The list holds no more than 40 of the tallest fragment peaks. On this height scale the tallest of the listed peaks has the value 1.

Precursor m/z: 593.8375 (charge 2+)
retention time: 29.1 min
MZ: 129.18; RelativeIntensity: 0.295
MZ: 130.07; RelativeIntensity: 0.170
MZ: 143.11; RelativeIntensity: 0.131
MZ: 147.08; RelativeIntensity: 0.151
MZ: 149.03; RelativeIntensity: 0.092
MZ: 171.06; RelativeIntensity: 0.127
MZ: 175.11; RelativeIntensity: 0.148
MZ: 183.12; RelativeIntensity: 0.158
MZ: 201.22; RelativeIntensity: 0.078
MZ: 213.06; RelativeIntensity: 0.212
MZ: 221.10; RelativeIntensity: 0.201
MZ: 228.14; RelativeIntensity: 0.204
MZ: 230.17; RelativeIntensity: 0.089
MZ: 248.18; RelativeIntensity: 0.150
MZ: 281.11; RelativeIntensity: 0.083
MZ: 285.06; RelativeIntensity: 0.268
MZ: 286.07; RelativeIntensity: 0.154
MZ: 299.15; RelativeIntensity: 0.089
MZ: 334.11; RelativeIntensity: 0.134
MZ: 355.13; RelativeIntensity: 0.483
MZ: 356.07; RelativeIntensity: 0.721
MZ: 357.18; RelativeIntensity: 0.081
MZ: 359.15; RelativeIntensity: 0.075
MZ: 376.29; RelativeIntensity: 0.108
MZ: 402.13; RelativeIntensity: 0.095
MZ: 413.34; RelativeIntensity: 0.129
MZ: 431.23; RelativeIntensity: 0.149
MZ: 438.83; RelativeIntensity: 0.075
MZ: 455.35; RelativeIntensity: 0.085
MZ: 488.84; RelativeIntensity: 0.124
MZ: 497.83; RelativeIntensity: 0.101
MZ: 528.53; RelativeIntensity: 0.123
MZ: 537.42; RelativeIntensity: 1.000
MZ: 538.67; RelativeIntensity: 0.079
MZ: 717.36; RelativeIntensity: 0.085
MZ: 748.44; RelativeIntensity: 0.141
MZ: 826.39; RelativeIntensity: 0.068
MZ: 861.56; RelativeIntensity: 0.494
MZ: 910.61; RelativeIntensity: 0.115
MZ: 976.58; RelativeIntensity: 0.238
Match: LPDGSVKLETK
How sure: secure
Other contenders: n/a
Modified residues: none
Formula: C52H91N13O18
Calculated monoisotopic mass: 1185.6605 Da
Error: -0.0 ppm
Share of listed intensity explained: 46%
Backbone bonds with an ion: 6 of 10
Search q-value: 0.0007
From protein: Fatty acid synthase (MSMEI_4637, I7GCU8)
Precursor neutral mass: 1185.660 Da
Fragment assignments:
ion	m/z
y1-H2O	129.18
y1	147.08
a2	183.12
y2-H2O	230.17
y2	248.18
a4	355.13
y8^2	431.23
y9^2	488.84
y10^2	537.42
y6	717.36
y8	861.56
y9	976.58

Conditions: Sample organism: Mycolicibacterium smegmatis. Recorded for this sample: material: whole cells; medium: Middlebrook 7H9; time: mid-exponential phase (OD600 0.8); genotype: wild type. The peptides come from proteins digested with trypsin. MS used: Orbitrap Fusion. Fragment masses are of low resolution, good to about 0.5 m/z.